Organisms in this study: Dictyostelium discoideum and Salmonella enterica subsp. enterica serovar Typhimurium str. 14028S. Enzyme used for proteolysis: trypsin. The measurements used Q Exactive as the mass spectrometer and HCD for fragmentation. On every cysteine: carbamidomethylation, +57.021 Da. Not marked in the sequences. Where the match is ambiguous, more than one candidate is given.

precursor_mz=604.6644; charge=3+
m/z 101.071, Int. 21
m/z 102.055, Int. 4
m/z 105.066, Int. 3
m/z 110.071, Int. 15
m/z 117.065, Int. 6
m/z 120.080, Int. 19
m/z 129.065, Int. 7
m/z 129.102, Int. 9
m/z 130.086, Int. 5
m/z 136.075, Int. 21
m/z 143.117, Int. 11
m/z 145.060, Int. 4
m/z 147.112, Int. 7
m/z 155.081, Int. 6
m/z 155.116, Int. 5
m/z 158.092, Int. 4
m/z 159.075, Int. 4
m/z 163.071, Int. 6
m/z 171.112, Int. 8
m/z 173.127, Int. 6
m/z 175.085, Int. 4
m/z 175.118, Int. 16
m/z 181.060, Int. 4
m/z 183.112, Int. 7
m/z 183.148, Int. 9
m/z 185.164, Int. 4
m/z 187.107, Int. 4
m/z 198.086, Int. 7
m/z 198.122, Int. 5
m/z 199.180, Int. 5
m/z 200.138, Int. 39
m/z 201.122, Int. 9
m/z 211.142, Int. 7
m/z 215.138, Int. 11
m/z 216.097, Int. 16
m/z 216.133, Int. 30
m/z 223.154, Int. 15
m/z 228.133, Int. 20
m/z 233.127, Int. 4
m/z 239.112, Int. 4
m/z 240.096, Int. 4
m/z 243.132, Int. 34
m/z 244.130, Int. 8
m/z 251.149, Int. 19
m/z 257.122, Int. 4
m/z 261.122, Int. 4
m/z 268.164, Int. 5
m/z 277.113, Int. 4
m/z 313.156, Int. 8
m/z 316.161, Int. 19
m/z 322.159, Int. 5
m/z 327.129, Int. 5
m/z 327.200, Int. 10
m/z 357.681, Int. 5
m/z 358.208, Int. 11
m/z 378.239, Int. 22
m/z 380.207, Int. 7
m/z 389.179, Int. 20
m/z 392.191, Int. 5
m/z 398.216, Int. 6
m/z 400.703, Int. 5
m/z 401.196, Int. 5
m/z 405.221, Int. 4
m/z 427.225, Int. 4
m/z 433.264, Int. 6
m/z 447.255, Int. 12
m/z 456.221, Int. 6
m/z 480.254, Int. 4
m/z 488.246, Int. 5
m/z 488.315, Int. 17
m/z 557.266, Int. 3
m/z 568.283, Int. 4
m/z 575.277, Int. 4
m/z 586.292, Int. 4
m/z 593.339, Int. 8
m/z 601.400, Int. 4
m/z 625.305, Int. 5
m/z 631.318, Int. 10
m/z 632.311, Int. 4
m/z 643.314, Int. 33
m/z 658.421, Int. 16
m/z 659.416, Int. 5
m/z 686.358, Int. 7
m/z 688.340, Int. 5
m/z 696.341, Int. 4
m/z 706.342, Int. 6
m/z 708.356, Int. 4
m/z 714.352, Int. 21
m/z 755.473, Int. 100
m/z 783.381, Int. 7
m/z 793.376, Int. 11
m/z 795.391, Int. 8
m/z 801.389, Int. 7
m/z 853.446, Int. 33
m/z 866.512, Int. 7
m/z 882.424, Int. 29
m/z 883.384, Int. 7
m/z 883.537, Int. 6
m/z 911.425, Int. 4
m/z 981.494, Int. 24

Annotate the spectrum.
y(1) +R at 175.12, y(4) +SLL at 488.32, y(5) +I at 601.40, y(6) +G at 658.42, y(7) +P at 755.47, y(7)^2 at 378.24, y(8) +Q at 883.54, b(2) +HI at 251.15, b(3) +F at 398.22, b(5) +ST at 586.29, b(6) +G at 643.31, b(6)^2 at 322.16, b(7) +A at 714.35, b(7)^2 at 357.68, b(8) +S at 801.39, b(8)^2 at 401.20, b(14)^2 at 706.34, y(1)-NH3 at 158.09, y(8)-NH3 at 866.51, y(8)-H2O^2 at 433.26, b(3)-H2O at 380.21, b(5)-H2O at 568.28, b(6)-H2O at 625.31, b(6)-H2O^2 at 313.16, b(7)-H2O at 696.34, b(8)-H2O at 783.38, b(8)-H2O^2 at 392.19, b(9)-H2O at 911.43, b(9)-H2O^2 at 456.22, a(2) at 223.15, a(7) at 686.36, internal GA at 129.07, internal GI-CO at 143.12, internal PG at 155.08, internal TG at 159.08, internal GI at 171.11, internal IS-CO at 173.13, internal IS-H2O at 183.11, internal SQ-H2O at 198.09, internal IS at 201.12, internal SQ at 216.10, internal QQ at 257.12, internal PGI at 268.16, immonium Q at 101.07, immonium H at 110.07, immonium F at 120.08

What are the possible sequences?
HIFSTGASQQPGISLLR (99%)